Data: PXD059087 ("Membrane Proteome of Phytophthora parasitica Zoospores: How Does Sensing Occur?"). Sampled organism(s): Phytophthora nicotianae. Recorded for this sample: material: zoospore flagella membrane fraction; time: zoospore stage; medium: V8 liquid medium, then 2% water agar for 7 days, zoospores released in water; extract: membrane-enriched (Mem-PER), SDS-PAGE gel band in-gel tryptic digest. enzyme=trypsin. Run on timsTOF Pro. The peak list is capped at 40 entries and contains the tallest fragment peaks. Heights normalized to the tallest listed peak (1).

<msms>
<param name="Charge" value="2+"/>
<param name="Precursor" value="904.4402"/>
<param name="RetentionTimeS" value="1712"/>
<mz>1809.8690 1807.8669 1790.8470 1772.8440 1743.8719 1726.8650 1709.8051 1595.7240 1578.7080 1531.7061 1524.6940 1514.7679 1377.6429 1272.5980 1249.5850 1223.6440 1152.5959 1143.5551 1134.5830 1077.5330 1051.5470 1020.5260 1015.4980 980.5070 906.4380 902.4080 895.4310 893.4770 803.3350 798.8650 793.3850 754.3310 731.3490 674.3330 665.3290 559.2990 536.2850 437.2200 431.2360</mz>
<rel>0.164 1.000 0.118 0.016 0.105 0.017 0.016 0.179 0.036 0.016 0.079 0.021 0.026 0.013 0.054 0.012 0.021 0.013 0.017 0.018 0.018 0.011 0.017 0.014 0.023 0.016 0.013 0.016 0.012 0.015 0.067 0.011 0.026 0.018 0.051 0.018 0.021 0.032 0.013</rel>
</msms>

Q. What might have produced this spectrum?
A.
#1 VIAM(ox)QN(deam)GGNIQEVFDR - confident

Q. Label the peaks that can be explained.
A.
437.2200 → y3 +FDR
536.2850 → y4 +V
665.3290 → y5 +E
793.3850 → y6 +Q
1020.5260 → y8 +NI
1077.5330 → y9 +G
1134.5830 → y10 +G
1249.5850 → y11 +N(deam)
1377.6429 → y12 +Q
1524.6940 → y13 +M(ox)
1595.7240 → y14 +A
431.2360 → b4
559.2990 → b5 +Q
674.3330 → b6 +N(deam)
731.3490 → b7 +G
902.4080 → b9 +GN
1015.4980 → b10 +I
1143.5551 → b11 +Q
1272.5980 → b12 +E
754.3310 → y13-NH3++
1578.7080 → y14-NH3
895.4310 → precursor-H2O++
1807.8669 → precursor

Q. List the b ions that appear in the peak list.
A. b4, b5, b6, b7, b9, b10, b11 and b12.